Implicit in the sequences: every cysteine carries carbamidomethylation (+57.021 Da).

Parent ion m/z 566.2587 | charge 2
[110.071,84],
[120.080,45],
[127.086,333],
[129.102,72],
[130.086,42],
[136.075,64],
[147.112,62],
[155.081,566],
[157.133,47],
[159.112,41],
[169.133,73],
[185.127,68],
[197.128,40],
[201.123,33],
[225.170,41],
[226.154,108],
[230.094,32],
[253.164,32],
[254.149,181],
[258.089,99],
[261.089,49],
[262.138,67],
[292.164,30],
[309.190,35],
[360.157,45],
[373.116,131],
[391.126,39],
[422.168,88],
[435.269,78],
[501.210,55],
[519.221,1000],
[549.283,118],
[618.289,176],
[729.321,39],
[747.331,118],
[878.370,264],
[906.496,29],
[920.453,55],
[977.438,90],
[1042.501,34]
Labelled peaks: y1 +K (147.11), y2 +D (262.14), y3 +C (422.17), y4 +P (519.22), y5 +V (618.29), y6 +E (747.33), y7 +M (878.37), y8 +V (977.44), b2 +GP (155.08), b3 +V (254.15), y1-H2O (129.10), y1-NH3 (130.09), y4-H2O (501.21), y6-H2O (729.32), a2 (127.09), a3 (226.15), internal PV-CO (169.13), internal PV (197.13), internal PC-CO (230.09), internal PC (258.09), internal ME (261.09), internal VME (360.16), internal PCD (373.12)
Assignment: GPVMEVPCDK
P(correct): 0.99
PTMs: only the fixed ones
Elemental formula: C47H78N12O16S2
Calculated monoisotopic mass: 1130.5100 Da
Precursor error: -6.3 ppm
Intensity explained: 81%
Precursor neutral mass: 1130.503 Da

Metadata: organism=Homo sapiens. Digestion was done with trypsin. Fragmentation technique: HCD.